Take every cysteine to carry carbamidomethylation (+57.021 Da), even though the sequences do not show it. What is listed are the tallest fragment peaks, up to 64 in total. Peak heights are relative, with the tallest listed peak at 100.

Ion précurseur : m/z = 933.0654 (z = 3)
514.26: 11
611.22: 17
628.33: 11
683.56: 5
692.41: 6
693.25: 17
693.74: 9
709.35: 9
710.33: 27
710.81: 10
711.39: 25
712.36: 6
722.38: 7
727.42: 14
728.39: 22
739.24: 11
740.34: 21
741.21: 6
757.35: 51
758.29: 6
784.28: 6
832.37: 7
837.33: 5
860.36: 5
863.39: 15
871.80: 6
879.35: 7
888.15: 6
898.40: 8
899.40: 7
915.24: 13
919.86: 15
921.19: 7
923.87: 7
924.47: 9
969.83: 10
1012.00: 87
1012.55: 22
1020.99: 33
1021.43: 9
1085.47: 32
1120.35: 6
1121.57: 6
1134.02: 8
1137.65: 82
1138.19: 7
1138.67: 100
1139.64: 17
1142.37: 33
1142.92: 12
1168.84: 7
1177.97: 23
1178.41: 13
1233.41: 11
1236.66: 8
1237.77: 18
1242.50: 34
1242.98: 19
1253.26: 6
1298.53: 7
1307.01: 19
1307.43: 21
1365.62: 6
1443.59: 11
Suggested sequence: ALEEANEW[+15.9949]LDDNQEAEKEDFEEK
Certainty: toss-up
Peak annotations: b(5) = 514.26, b(6)-NH3 = 611.22, b(6) = 628.33, b(7)-H2O or y(12)-H2O^2 = 739.24, b(7)-NH3 = 740.34, b(7)-NH3+i = 741.21, b(7) = 757.35, b(7)+i = 758.29, b(14)^2 = 837.33, y(14)^2 = 863.39, y(21)^3 = 871.80, y(15)^2 = 919.86, y(7) = 924.47, y(16)-H2O^2 = 1012.00, y(16)^2 = 1020.99, y(17)^2 = 1085.47, y(18)^2 = 1142.37, y(19)^2 = 1177.97, y(20)^2 = 1242.50, y(21)^2 = 1307.43

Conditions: The sample was prepared from Prymnesium parvum. Recorded for this sample: strain: 12B1; material: lyophilized cell pellet; extract: tryptic peptides (urea/SDS lysate). Peptides were generated by digestion with trypsin. The instrument in this experiment was Orbitrap Fusion; ions were fragmented by CID. Fragment tolerance: 0.5 m/z.